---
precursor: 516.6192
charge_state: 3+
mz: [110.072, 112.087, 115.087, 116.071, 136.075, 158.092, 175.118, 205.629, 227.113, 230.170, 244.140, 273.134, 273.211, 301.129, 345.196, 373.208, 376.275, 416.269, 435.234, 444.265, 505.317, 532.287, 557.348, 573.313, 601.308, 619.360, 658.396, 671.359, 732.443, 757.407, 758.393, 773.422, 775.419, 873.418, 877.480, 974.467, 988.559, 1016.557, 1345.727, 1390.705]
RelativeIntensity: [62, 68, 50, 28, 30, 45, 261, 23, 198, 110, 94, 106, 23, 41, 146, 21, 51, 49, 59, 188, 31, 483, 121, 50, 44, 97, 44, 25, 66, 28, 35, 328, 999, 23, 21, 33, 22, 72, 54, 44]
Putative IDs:
#1 [TMT6plex]-DVLTDSRPPYR (prob. 99%)
Calculated monoisotopic mass: 1546.8306 Da
Precursor error: +3.3 ppm
Explained intensity: 76%
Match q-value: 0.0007
Protein: Uncharacterized protein (NEMVEDRAFT_v1g196990, A7RGY6)
Protein positions: 120-130
Taxon: Nematostella vectensis
Observed mass: 1546.836 Da
Order taken from the database: S6-R7, P9-Y10
What each peak is: y1 175.118, y3 435.234, y4 532.287, y6 775.419, b1 345.196, b2 444.265, b3 557.348, b4 658.396, b5 773.422, b7 1016.557, y1-NH3 158.092, y5-NH3 671.359, y6-H2O 757.407, y6-NH3 758.393, y7-NH3 873.418, y8-NH3 974.467, a2 416.269, a7 988.559, int. SR 244.140, immonium R-NH3 112.087, immonium Y 136.075, cleaved tag 230.170

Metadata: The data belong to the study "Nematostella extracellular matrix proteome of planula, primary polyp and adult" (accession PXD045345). Sample organism: Nematostella vectensis. Recorded for this sample: material: decellularized mesoglea (extracellular matrix). The sample was digested using trypsin. Source instrument: Q Exactive.